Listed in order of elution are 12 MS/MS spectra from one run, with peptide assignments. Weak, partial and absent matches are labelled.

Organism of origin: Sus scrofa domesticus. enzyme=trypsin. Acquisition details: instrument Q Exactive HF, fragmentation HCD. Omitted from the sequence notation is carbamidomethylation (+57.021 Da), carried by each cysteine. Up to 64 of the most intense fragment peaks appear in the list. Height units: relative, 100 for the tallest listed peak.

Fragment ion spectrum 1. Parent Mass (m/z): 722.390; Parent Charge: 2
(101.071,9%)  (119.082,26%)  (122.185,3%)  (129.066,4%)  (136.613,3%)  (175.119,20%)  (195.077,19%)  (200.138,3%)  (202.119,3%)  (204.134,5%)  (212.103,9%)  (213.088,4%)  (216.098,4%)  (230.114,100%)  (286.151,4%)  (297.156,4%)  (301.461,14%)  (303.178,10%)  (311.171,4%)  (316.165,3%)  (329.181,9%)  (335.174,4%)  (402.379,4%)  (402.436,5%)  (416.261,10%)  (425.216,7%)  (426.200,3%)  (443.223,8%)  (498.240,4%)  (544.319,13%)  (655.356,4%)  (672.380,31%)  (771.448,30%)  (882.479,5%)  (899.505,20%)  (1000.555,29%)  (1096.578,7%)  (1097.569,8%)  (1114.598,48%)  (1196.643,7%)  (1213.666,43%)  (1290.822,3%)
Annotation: none made
Likeliest peptide: unassigned
Seems to contain ions of: TQVNTQVQQLQR [z=2] - 175.119 -> y1, 230.114 -> b2, 303.178 -> y2, 329.181 -> b3, 416.261 -> y3, 443.223 -> b4, 544.319 -> y4, 672.380 -> y5, 771.448 -> y6, 899.505 -> y7, 1000.555 -> y8, 1114.598 -> y9, 1213.666 -> y10

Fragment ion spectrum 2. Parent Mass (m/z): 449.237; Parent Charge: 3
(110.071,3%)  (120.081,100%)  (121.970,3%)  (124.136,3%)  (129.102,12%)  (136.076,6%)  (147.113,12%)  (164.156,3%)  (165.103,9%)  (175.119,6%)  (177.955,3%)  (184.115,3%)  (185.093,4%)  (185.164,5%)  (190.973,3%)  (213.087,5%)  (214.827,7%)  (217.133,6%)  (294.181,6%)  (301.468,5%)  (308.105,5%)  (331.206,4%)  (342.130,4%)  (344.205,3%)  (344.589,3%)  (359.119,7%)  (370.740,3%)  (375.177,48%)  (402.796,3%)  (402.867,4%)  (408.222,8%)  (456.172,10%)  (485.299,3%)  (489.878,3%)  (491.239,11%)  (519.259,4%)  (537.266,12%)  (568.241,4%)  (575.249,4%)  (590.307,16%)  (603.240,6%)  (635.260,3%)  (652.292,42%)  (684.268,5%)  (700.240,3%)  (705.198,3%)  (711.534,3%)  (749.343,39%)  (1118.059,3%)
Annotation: none made
Likeliest peptide: unknown

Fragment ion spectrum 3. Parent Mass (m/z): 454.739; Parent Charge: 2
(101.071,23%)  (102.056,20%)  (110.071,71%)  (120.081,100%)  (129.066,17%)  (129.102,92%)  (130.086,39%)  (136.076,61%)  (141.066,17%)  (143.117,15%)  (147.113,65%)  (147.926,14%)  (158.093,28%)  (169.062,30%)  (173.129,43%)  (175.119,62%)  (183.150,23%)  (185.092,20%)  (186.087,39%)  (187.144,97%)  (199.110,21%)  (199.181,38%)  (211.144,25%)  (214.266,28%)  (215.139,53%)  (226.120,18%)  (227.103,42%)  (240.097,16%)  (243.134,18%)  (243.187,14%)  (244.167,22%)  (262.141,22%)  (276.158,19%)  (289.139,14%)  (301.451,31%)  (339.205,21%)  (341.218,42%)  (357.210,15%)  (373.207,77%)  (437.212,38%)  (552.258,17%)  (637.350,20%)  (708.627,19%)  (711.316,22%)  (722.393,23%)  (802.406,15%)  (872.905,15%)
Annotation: none made
Likeliest peptide: unassigned

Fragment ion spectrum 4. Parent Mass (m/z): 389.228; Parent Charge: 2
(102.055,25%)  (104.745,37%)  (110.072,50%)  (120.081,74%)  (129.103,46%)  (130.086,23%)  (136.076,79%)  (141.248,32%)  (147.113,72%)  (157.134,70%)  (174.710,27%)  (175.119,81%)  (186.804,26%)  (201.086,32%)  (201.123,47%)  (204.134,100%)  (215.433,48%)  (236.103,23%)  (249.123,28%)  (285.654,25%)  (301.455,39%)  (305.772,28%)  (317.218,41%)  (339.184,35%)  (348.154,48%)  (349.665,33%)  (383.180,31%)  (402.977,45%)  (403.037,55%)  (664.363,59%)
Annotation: 147.113 -> y1, 204.134 -> y2, 317.218 -> y3, 664.363 -> y6, 129.103 -> y1-H2O, 130.086 -> y1-NH3, 157.134 -> a2, 348.154 -> internal AEF, 102.055 -> immonium E, 120.081 -> immonium F
Likeliest peptide: LAEFIGK
Estimated probability: 0.80
Competing matches: none

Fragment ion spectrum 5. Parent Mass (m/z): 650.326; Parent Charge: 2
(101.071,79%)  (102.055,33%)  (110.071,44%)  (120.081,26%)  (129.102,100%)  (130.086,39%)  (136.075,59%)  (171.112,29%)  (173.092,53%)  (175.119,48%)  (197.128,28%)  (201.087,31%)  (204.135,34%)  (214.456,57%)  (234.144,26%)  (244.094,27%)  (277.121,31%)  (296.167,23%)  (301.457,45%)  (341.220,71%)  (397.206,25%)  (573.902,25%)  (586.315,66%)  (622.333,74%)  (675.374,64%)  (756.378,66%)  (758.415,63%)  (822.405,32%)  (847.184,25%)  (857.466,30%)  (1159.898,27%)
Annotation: none made
Likeliest peptide: none found

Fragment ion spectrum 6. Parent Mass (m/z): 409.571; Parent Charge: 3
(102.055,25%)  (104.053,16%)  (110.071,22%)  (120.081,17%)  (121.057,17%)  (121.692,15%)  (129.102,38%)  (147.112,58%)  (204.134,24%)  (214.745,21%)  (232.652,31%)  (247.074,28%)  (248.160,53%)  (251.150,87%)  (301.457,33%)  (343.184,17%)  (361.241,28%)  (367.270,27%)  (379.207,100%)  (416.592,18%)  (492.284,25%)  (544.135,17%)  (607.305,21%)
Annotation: none made
Likeliest peptide: no peptide assigned

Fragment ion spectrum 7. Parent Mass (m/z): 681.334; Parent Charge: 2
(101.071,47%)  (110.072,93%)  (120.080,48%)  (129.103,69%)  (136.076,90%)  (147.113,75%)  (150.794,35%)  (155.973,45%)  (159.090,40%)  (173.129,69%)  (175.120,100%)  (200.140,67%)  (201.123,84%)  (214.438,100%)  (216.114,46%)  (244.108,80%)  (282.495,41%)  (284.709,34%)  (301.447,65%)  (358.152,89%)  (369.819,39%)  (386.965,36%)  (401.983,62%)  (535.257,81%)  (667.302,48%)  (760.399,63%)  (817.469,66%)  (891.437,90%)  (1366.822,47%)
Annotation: 147.113 -> y1, 760.399 -> y8, 891.437 -> y9, 244.108 -> b2, 358.152 -> b3, 129.103 -> y1-H2O, 216.114 -> a2, 101.071 -> immonium Q, 159.090 -> immonium W
Likeliest peptide: GWNLMNQGASGVK
Estimated probability: 0.90
Competing matches: none

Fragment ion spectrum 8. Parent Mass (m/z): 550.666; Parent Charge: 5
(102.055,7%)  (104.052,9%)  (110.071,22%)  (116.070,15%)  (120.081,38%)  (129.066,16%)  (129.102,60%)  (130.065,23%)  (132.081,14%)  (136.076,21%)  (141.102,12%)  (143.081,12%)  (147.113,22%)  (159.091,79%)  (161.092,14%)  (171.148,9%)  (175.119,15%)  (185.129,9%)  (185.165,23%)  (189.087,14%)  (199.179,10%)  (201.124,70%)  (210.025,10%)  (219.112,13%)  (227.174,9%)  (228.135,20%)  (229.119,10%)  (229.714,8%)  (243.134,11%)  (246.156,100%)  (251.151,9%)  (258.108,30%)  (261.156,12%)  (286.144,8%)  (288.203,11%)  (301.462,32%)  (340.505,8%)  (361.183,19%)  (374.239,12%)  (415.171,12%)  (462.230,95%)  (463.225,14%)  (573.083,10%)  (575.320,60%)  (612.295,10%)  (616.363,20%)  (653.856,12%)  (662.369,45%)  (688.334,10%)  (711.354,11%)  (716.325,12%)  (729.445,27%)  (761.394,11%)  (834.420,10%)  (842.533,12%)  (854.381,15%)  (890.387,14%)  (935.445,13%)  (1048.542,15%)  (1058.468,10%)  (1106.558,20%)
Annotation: none made
Likeliest peptide: not identified

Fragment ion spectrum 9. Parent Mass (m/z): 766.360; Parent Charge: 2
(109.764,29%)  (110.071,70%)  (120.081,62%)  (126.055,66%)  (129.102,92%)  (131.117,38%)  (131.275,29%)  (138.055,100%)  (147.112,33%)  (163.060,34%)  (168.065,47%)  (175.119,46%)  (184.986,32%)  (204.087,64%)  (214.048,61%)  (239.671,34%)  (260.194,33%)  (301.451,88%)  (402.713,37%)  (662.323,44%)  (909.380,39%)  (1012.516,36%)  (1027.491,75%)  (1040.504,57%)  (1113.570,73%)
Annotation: none made
Likeliest peptide: not identified

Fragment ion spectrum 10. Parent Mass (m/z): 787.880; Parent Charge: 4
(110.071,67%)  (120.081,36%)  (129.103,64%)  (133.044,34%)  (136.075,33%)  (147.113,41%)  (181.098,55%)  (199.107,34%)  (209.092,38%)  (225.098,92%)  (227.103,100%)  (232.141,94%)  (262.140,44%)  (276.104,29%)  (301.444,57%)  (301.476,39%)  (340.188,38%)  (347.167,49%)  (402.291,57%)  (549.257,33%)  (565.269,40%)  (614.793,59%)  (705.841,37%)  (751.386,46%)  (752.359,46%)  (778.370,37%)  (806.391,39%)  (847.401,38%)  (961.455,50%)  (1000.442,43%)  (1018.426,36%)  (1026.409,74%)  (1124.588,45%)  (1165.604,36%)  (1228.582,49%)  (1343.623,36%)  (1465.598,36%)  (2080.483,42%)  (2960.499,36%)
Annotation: 147.113 -> y1, 262.140 -> y2, 1228.582 -> y10, 614.793 -> y10++, 225.098 -> b2, 705.841 -> b12++, 847.401 -> b15++, 565.269 -> b15+++, 129.103 -> y1-H2O, 1000.442 -> y8-H2O, 340.188 -> internal ELP, 110.071 -> immonium H, 120.081 -> immonium F, 133.044 -> immonium C(cam)
Likeliest peptide: SHCIAEAKRDELPADLNPLEHDFVEDK
Estimated probability: 0.90
Competing matches: none

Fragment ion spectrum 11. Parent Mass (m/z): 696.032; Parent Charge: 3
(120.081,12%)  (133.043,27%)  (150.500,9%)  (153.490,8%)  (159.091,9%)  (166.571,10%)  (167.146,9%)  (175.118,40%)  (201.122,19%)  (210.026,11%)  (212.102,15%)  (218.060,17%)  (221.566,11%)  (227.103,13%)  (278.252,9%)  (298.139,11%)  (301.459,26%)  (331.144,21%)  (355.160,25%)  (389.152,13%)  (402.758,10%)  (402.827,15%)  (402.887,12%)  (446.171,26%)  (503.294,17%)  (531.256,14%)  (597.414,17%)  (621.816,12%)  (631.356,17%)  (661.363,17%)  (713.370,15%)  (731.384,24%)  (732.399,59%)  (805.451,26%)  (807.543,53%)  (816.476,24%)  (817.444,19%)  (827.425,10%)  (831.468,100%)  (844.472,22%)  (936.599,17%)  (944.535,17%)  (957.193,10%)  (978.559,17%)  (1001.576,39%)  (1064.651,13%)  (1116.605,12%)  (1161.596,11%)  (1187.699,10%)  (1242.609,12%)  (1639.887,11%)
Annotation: 175.118 -> y1, 503.294 -> y5, 631.356 -> y6, 817.444 -> y7, 1242.609 -> y11, 621.816 -> y11++, 731.384 -> b6, 844.472 -> b7, 713.370 -> b6-H2O, 827.425 -> b7-NH3, 816.476 -> a7, 298.139 -> internal PEA, 159.091 -> immonium W
Likeliest peptide: RWLSTSIPEAQWQGSLAR
Estimated probability: 0.90
Competing matches: none

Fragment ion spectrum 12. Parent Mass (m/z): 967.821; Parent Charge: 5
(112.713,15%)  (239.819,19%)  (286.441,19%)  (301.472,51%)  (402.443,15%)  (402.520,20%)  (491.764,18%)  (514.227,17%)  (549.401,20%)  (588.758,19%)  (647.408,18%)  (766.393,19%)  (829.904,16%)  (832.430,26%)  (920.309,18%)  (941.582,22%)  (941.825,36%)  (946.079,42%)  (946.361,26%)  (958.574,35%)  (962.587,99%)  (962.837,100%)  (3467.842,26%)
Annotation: none made
Likeliest peptide: unassigned